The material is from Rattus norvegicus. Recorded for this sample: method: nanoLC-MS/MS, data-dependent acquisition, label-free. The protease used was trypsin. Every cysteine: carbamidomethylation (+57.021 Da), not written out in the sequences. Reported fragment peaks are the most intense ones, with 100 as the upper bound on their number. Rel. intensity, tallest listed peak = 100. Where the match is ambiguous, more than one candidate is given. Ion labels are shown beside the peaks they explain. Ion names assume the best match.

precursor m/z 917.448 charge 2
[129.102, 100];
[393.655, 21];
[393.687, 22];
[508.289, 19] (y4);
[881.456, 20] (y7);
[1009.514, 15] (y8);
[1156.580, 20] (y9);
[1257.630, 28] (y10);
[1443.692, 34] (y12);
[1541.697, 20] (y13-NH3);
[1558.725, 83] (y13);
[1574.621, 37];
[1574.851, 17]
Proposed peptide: FKDGETFQLMELYGR
Estimated confidence: 99%
Modifications: none; Elemental formula: C83H124N20O25S